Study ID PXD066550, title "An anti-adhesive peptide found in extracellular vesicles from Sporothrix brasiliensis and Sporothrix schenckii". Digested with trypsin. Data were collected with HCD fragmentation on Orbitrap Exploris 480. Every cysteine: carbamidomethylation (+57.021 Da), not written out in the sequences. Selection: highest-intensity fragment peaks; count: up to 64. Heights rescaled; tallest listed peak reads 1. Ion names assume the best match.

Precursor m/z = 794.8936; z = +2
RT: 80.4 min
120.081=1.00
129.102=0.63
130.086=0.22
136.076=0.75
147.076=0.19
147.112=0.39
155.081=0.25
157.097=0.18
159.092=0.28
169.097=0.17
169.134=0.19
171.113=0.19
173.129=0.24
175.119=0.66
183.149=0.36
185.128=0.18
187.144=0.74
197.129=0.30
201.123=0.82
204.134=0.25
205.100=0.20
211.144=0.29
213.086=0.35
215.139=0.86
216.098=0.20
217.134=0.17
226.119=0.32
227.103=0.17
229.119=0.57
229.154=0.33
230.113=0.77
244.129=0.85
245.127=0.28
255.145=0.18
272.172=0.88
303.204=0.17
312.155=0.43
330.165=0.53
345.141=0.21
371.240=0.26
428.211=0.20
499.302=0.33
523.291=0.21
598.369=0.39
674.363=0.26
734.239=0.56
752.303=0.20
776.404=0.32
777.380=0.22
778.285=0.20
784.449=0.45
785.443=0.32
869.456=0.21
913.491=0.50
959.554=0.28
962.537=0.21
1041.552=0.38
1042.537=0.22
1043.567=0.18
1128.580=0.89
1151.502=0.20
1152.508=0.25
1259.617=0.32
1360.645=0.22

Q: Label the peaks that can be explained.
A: 175.119 [y1], 272.172 [y2], 371.240 [y3], 499.302 [y4], 598.369 [y5], 784.449 [y6], 913.491 [y7], 1041.552 [y8], 1128.580 [y9], 1259.617 [y10], 330.165 [b3], 255.145 [y2-17], 312.155 [b3-18], 215.139 [a2], 345.141 [SQE internal], 159.092 [immonium W]

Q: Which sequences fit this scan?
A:
  ELSMSQEWVQVPR | 99%